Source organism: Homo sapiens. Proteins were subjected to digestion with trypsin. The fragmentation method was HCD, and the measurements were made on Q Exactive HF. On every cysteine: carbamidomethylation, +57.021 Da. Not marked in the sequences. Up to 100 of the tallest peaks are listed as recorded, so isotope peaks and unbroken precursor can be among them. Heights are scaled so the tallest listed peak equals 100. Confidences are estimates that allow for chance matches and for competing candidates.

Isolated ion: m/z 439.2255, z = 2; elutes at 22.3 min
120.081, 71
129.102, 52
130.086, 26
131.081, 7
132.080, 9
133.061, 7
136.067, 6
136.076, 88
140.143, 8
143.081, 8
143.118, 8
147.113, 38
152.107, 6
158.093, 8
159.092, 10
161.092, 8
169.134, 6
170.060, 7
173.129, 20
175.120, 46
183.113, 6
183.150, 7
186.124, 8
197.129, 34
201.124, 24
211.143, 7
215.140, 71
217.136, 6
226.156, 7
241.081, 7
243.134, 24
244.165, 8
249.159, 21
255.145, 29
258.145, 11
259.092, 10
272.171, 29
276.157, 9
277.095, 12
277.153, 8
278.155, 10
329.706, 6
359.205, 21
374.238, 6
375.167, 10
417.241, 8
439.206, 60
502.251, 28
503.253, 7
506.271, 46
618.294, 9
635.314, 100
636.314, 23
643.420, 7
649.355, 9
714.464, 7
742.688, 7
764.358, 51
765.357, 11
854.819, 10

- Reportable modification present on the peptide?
  The answer is no.

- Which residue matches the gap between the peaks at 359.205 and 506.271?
  Here the gap is 147.066, a match for phenylalanine (F) with its residue mass of 147.068.

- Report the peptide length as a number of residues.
  A total of 7 residues.

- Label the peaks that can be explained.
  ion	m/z
y1	175.120
y2	272.171
y3	359.205
y4	506.271
y5	635.314
y6	764.358
b2	243.134
y1-NH3	158.093
y2-NH3	255.145
a2	215.140
internal EE-H2O	241.081
internal EE	259.092
imm. F	120.081
y5 isotope	636.314
y6 isotope	765.357

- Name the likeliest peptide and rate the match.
  LEEFSPR - secure

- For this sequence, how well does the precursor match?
  The mass error is +2.6 ppm, as the calculated m/z is 439.2243.

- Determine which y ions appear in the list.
  y1, y2, y3, y4, y5 and y6.

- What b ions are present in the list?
  b2.

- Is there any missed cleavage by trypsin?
  Count: 0.